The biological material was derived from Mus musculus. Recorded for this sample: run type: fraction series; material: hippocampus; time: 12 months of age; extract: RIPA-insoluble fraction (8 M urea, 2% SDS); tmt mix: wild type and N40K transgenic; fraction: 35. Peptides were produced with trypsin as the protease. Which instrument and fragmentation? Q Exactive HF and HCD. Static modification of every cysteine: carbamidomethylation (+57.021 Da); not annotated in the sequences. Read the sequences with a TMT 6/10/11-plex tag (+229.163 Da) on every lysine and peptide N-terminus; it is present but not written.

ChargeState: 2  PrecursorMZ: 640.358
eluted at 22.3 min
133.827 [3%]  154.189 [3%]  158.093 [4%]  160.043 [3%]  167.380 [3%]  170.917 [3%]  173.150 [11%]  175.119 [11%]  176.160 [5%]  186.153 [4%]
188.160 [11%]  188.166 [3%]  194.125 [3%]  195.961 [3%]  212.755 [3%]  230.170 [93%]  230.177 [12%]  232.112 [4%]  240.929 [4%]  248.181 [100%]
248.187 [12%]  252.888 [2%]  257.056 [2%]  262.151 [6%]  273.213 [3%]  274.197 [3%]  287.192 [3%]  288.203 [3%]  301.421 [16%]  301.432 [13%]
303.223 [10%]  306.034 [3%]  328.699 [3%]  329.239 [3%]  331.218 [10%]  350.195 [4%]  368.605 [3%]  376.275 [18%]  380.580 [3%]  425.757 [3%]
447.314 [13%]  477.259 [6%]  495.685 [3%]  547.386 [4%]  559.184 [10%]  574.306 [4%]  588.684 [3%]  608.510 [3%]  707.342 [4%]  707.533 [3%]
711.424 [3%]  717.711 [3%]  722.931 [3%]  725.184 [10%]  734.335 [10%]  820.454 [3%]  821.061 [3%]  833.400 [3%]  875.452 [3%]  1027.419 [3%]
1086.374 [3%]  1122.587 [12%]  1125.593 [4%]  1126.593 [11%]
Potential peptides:
1) TENCVAK 0.90
Mods: only the fixed ones | Monoisotopic mass: 1278.7008 Da | Share of listed intensity explained: 31% | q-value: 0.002 | From protein: F-box/WD repeat-containing protein 1A (Btrc, Q3ULA2) | Location: 102-108 | Organism: Mus musculus | Precursor neutral mass: 1278.701 Da | Residues the ladder does not order: none
Assignments:
133.827 [3%] [?]  154.189 [3%] [?]  158.093 [4%] [?]  160.043 [3%] [?]  167.380 [3%] [?]  170.917 [3%] [?]  173.150 [11%] [?]  175.119 [11%] [?]  176.160 [5%] [?]  186.153 [4%] [?]
188.160 [11%] [?]  188.166 [3%] [?]  194.125 [3%] [?]  195.961 [3%] [?]  212.755 [3%] [?]  230.170 [93%] [tag ion]  230.177 [12%] [?]  232.112 [4%] [?]  240.929 [4%] [?]  248.181 [100%] [?]
248.187 [12%] [?]  252.888 [2%] [?]  257.056 [2%] [?]  262.151 [6%] [?]  273.213 [3%] [?]  274.197 [3%] [?]  287.192 [3%] [?]  288.203 [3%] [?]  301.421 [16%] [?]  301.432 [13%] [?]
303.223 [10%] [a1]  306.034 [3%] [?]  328.699 [3%] [?]  329.239 [3%] [?]  331.218 [10%] [b1]  350.195 [4%] [?]  368.605 [3%] [?]  376.275 [18%] [y1]  380.580 [3%] [?]  425.757 [3%] [?]
447.314 [13%] [y2]  477.259 [6%] [?]  495.685 [3%] [?]  547.386 [4%] [?]  559.184 [10%] [?]  574.306 [4%] [b3]  588.684 [3%] [?]  608.510 [3%] [?]  707.342 [4%] [?]  707.533 [3%] [?]
711.424 [3%] [?]  717.711 [3%] [?]  722.931 [3%] [?]  725.184 [10%] [?]  734.335 [10%] [b4]  820.454 [3%] [y5]  821.061 [3%] [?]  833.400 [3%] [b5]  875.452 [3%] [?]  1027.419 [3%] [?]
1086.374 [3%] [?]  1122.587 [12%] [?]  1125.593 [4%] [?]  1126.593 [11%] [?]